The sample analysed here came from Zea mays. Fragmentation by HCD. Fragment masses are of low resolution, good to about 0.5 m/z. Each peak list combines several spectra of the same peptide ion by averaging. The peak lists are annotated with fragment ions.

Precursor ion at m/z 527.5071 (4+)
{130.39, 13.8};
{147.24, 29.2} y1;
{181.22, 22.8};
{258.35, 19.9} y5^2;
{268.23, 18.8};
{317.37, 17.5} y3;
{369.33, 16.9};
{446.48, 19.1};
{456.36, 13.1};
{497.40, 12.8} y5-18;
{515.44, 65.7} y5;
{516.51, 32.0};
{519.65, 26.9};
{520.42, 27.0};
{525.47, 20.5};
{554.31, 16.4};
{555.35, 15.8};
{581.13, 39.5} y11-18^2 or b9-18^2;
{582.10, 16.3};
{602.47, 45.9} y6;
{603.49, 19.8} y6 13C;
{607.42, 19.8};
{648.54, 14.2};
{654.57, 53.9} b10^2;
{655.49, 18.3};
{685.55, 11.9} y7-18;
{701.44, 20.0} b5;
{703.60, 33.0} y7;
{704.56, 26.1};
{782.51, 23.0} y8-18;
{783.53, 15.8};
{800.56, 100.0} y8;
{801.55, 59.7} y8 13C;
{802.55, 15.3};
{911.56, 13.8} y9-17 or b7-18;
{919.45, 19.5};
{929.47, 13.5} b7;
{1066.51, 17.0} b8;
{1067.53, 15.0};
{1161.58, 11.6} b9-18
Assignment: FDWDHPMHLQPTSPTAVK
Match confidence: 0.99
Mods: none
Elemental formula: C96H139N25O27S
Theoretical neutral mass: 2105.9993 Da
Bond coverage: 9 of 17
Order not fixed by the main ion series: F1-H5, P6-M7, L9-Q10, P14-T15, A16-V17